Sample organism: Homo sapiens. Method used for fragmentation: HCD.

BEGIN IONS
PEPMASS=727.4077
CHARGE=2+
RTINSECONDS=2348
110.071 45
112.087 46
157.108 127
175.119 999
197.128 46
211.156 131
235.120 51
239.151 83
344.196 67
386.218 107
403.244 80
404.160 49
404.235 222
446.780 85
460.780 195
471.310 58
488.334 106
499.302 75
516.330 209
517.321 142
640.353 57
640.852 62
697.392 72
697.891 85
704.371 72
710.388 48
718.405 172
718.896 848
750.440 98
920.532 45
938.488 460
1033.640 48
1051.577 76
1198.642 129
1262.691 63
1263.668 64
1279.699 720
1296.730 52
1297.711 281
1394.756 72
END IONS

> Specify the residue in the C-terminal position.
Arginine, R.

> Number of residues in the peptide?
Peptide length = 12 residues.

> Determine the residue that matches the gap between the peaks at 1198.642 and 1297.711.
Gap: 99.069 | Match: valine (V) | Residue mass: 99.068

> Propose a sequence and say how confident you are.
{"RVFIPHGLIMDR": "very high, 99%"}

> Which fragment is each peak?
110.071 -> imm(H), 112.087 -> imm(R-NH3), 157.108 -> y1-H2O, 175.119 -> y1, 235.120 -> int PH, 239.151 -> b2-NH3, 386.218 -> b3-NH3, 403.244 -> b3, 404.160 -> y3-NH3, 404.235 -> b7(2+), 460.780 -> b8(2+), 488.334 -> a4, 499.302 -> b4-NH3, 516.330 -> b4, 517.321 -> b9(2+), 640.353 -> b11(2+), 640.852 -> y11-NH3(2+), 704.371 -> y6, 718.405 -> precursor-H2O(2+), 718.896 -> precursor-NH3(2+), 750.440 -> b6, 938.488 -> y8, 1033.640 -> b9, 1051.577 -> y9, 1198.642 -> y10, 1279.699 -> b11, 1297.711 -> y11

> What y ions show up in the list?
y1, y6, y8, y9, y10 and y11.